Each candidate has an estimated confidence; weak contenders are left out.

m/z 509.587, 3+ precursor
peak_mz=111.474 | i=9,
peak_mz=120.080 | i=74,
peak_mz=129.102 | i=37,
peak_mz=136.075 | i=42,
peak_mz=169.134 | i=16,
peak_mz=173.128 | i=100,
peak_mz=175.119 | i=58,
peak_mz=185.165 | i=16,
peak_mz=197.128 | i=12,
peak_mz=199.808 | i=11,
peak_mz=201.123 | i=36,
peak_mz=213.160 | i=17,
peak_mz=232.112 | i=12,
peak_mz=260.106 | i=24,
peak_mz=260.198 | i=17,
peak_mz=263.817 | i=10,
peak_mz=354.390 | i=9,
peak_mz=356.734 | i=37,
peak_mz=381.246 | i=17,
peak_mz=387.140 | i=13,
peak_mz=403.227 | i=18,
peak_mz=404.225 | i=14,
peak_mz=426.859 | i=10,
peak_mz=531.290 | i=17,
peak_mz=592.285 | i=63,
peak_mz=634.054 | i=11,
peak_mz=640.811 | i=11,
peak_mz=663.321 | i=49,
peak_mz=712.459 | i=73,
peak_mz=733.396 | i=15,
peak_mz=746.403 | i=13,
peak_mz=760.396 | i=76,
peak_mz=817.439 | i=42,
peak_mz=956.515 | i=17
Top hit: LGSQIYAMAGMQTR [90%]
Chemical formula: C64H107N19O20S2 | From protein: Cytochrome bo(3) ubiquinol oxidase subunit 2 (cyoA, P0ABJ1) | Position in protein: 179-192 | Species: Escherichia coli | Precursor neutral mass: 1525.739 Da
Peak labels:
ion	m/z
imm. Y	136.075
y1	175.119
int MAG	260.106
y3	404.225
y5	592.285
y6	663.321
b7	733.396
Another precursor seems to contribute: VLVC[Carbamidomethyl]VPVGATQVER (3+), giving b2 213.160, y3 403.227, y4 531.290, y7 760.396, y9 956.515

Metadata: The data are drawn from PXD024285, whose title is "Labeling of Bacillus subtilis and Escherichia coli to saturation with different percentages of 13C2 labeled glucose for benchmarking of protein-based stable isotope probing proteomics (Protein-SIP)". Organisms in this study: Escherichia coli and Bacillus subtilis subsp. subtilis 6051-HGW. Conditions of this sample: strain: K12; material: cells; medium: M9 minimal medium with glucose; treatment: glucose-2-13C labeling; dose: 0% 13C2 glucose (natural abundance). Protease for the digest: trypsin. Instrument: Q Exactive Plus, HCD.